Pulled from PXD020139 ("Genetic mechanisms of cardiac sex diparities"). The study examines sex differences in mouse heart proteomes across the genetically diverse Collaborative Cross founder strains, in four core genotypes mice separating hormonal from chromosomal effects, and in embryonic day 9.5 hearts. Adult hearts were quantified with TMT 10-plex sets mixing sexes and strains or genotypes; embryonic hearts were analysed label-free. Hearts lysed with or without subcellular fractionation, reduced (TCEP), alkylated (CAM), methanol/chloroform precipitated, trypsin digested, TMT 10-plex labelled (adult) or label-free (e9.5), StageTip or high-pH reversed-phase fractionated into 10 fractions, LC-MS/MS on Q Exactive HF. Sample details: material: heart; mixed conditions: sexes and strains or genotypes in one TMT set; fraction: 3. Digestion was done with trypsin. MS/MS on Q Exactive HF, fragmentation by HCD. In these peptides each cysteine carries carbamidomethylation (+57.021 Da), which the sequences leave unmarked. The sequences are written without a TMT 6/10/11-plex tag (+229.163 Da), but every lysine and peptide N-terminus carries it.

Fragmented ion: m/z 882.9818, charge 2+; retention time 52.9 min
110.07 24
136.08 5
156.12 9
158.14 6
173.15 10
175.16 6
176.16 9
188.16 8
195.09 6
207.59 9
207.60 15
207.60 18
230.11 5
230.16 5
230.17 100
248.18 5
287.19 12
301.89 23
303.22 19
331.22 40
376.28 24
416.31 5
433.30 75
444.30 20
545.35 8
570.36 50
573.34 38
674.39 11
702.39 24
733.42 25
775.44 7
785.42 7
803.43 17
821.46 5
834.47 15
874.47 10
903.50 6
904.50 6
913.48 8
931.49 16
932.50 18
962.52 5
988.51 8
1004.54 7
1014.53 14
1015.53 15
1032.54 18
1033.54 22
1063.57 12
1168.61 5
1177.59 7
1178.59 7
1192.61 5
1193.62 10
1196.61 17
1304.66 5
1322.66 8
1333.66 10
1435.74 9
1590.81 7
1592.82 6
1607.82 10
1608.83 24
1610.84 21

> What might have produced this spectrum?
* TLEETQTYHGK	0.99

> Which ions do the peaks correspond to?
376.28 y1, 433.30 y2, 570.36 y3, 733.42 y4, 834.47 y5, 962.52 y6, 1063.57 y7, 1192.61 y8, 331.22 b1, 444.30 b2, 573.34 b3, 702.39 b4, 803.43 b5, 931.49 b6, 1032.54 b7, 785.42 b5-H2O, 913.48 b6-H2O, 1014.53 b7-H2O, 1177.59 b8-H2O, 303.22 a1, 416.31 a2, 545.35 a3, 674.39 a4, 775.44 a5, 903.50 a6, 1004.54 a7, 874.47 p-NH3^2, 195.09 internal-HG, 230.11 internal-TQ, 110.07 H immonium, 136.08 Y immonium, 230.17 intact tag, 904.50 a6 13C, 932.50 b6 13C, 1015.53 b7-H2O 13C, 1033.54 b7 13C, 1178.59 b8-H2O 13C

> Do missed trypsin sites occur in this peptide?
No missed sites.